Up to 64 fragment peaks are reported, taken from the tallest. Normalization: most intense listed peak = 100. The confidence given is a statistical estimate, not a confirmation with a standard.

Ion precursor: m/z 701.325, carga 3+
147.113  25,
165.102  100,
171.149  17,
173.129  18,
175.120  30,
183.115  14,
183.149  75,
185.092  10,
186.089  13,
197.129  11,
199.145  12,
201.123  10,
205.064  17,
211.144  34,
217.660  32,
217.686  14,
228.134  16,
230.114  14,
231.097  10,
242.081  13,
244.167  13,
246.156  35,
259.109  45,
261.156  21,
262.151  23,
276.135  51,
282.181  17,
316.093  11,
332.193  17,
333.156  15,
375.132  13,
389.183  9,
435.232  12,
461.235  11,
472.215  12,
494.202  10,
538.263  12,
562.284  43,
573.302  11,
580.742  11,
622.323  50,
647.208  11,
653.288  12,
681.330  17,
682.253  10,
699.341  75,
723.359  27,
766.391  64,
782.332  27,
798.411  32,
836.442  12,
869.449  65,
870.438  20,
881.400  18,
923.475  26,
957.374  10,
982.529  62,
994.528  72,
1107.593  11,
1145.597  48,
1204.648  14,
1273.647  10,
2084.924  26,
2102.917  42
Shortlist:
  FQGM(+15.99)SDFQYLAVHTEAGGK: 0.99
Modifications: oxidation on M4 | Theoretical neutral mass: 2100.9575 Da | Matched intensity: 36% | Bond coverage: 14 of 18
Identified fragments:
* 147.113 = y1 +K
* 261.156 = y3 +GG
* 332.193 = y4 +A
* 461.235 = y5 +E
* 562.284 = y6 +T
* 699.341 = y7 +H
* 798.411 = y8 +V
* 869.449 = y9 +A
* 435.232 = y9 2+
* 982.529 = y10 +L
* 1145.597 = y11 +Y
* 573.302 = y11 2+
* 1273.647 = y12 +Q
* 276.135 = b2 +FQ
* 333.156 = b3 +G
* 682.253 = b6 +M(+15.99)SD
* 957.374 = b8 +FQ
* 681.330 = y7-H2O
* 259.109 = b2-NH3
* 186.089 = int AGG

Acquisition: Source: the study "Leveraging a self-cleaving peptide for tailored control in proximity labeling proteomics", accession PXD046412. The sample comes from Homo sapiens. The sample: material: cells; extract: streptavidin pull-down of biotinylated proteins. Digestion of the proteins employed trypsin. The instrument was Q Exactive HF. The peak lists were processed by MaxQuant, which moves fragments of known charge to their 1+ m/z.